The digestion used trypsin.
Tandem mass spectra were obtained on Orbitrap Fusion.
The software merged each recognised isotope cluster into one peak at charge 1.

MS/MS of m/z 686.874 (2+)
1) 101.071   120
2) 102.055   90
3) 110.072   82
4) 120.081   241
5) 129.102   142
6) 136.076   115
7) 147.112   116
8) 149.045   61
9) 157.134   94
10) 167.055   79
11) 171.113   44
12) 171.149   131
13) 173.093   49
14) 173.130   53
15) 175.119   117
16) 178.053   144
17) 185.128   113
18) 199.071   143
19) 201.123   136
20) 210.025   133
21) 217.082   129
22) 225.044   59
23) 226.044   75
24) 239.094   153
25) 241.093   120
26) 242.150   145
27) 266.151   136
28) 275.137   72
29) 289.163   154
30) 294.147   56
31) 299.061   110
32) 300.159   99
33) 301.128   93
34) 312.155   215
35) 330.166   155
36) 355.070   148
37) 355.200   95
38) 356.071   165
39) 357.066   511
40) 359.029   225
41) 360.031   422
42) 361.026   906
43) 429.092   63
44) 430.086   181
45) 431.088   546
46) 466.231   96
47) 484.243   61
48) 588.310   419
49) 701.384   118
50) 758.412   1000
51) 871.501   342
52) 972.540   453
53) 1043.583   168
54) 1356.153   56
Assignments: y1 (175.119) | y2 (289.163) | y5 (588.310) | y6 (701.384) | y7 (758.412) | y8 (871.501) | y9 (972.540) | y10 (1043.583) | b2 (217.082) | b3 (330.166) | b2-H2O (199.071) | b3-H2O (312.155) | b5-H2O (484.243) | a1 (102.055)
Best candidate: ESLATLGLGLENR (secure)
Modified residues: none
Chemical formula: C58H101N17O21
Calculated mass: 1371.7358 Da
Explained intensity: 36%
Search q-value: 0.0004
Measured neutral mass: 1371.733 Da